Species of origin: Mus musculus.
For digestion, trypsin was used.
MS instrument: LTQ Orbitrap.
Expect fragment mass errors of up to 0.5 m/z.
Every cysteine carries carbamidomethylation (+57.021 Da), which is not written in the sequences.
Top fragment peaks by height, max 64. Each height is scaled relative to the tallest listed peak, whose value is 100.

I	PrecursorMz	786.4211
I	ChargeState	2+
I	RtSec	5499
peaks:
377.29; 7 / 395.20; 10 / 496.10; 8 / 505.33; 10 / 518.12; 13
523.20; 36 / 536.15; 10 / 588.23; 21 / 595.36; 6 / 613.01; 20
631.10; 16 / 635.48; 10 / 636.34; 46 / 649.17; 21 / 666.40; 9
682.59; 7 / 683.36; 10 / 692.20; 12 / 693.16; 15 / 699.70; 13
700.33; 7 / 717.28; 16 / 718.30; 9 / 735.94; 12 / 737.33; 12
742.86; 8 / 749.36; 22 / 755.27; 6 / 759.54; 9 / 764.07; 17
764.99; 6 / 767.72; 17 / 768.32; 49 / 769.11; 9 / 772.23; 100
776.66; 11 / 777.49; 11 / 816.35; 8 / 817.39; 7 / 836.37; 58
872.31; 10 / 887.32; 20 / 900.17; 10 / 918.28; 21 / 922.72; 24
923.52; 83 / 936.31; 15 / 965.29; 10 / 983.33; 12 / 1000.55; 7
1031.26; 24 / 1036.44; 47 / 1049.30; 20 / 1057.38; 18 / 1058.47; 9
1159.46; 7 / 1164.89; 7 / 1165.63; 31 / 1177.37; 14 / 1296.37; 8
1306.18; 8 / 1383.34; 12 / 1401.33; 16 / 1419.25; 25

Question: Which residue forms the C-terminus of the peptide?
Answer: Lysine, K.

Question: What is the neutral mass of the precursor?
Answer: Neutral mass = 2 × (m/z − 1.00728) = 1570.828 Da.

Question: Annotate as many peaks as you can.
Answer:
- y3, 395.20
- b5-H2O, 518.12
- y4, 523.20
- b5, 536.15
- b6-H2O, 631.10
- y5, 636.34
- b6, 649.17
- y12++, 692.20
- y13++, 735.94
- y6, 749.36
- y7, 836.37
- b9-H2O, 918.28
- y8, 923.52
- b9, 936.31
- y9, 1036.44
- b10, 1049.30
- b11-H2O, 1159.46
- y10, 1165.63
- b11, 1177.37

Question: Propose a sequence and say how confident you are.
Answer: TSSMEISSILQELK[Label:13C(6)] - 99%

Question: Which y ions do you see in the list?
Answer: y3, y4, y5, y6, y7, y8, y9, y10, y12 and y13.

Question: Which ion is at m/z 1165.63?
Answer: The signal at m/z 1165.63 corresponds to y10, namely the last 10 residues (EISSILQELK), charge 1+.